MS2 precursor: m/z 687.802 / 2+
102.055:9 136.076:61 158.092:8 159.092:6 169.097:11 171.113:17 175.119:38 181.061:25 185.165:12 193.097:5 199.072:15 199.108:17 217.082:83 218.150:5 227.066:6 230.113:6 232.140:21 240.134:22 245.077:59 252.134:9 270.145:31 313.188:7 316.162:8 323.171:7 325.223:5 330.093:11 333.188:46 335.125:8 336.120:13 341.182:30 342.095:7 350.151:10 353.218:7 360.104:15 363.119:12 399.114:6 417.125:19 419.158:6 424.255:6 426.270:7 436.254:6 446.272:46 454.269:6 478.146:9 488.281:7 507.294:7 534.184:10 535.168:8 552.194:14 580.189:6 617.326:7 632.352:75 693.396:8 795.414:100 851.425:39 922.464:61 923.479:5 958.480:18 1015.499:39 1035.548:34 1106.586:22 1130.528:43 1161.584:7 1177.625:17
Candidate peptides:
* DEDGYYWITGR, very strong
PTMs: none; Calculated mass: 1373.5888 Da; Bond coverage: 9 of 10; Protein match: Acetyl-coenzyme A synthetase (acsA, Q1D030); Residues: 505-515; Measured neutral mass: 1373.589 Da
Fragment annotation:
m/z 175.119: y1
m/z 232.140: y2
m/z 333.188: y3
m/z 446.272: y4
m/z 632.352: y5
m/z 795.414: y6
m/z 958.480: y7
m/z 1015.499: y8
m/z 1130.528: y9
m/z 245.077: b2
m/z 360.104: b3
m/z 417.125: b4
m/z 580.189: b5
m/z 158.092: y1-NH3
m/z 316.162: y3-NH3
m/z 227.066: b2-H2O
m/z 342.095: b3-H2O
m/z 399.114: b4-H2O
m/z 217.082: a2
m/z 552.194: a5
m/z 336.120: DGY internal
m/z 350.151: YW internal
m/z 102.055: immonium E
m/z 136.076: immonium Y
m/z 159.092: immonium W
Likely also present: TPAALAYAEVVDR (2+, m/z 688.37): b2 199.108, b3 270.145, b4 341.182, b5 454.269, y4 488.281, y5 617.326, y7 851.425, y8 922.464, y9 1035.548, y10 1106.586, y11 1177.625

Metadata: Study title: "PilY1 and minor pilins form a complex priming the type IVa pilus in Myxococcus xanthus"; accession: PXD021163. The sample derives from Myxococcus xanthus DK 1622. The sample: strain: DK1622 derivative. Digestion protease: trypsin. Note that the instrument was Q Exactive.